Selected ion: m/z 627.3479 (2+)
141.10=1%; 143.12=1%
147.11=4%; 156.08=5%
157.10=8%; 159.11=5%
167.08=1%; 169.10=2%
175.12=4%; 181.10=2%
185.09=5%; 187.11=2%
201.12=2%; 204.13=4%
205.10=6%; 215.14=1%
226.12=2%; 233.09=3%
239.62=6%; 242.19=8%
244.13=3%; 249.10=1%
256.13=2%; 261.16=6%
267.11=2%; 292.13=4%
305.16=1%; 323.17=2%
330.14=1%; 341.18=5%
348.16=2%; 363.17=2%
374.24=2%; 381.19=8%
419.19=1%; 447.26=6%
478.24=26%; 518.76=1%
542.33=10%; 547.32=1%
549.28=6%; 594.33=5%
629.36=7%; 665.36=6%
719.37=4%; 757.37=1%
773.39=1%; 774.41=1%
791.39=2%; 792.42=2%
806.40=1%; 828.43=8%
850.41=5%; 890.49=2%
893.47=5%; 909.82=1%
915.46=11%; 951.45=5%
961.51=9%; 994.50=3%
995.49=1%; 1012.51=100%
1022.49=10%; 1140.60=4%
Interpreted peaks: y1 147.11; y2 204.13; y5 447.26; y6 594.33; y7 665.36; y8 828.43; y9 915.46; y10 1012.51; y11 1140.60; b2 242.19; y2-NH3 187.11; y10-H2O 994.50; y10-NH3 995.49; internal VG 157.10; internal PS-H2O 167.08; internal PS 185.09; internal GSV-H2O 226.12; internal GSV 244.13; internal FGS 292.13; internal PSY-H2O 330.14; internal PSY 348.16; internal AFGS 363.17; internal PSYA 419.19
Best hit: LKPSYAFGSVGK
Reliability: 0.99
Alternative assignments: nothing close
Chemical formula: C59H92N14O16; Theoretical neutral mass: 1252.6816 Da; Error: -0.3 ppm; From protein: Peptidyl-prolyl cis-trans isomerase FKBP4 (FKBP4, Q02790); Residues: 221-232; Organism: Homo sapiens; Termini: one end was not made by the enzyme; Stretches of unproven order: G8-V10

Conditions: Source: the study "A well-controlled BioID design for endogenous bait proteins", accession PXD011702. Organism of origin: Homo sapiens. Experimental condition: strain: HCT116; material: cells; treatment: doxorubicin and biotin; dose: doxorubicin 1 µM; biotin 50 µM; time: 24 h; medium: McCoy's 5A with dialyzed FBS; extract: streptavidin enrichment of biotinylated proteins. Cleavage enzyme: trypsin. Data were collected on Q Exactive. These are deconvoluted peaks, so an ion of higher charge, the precursor included, can appear at its 1+ m/z.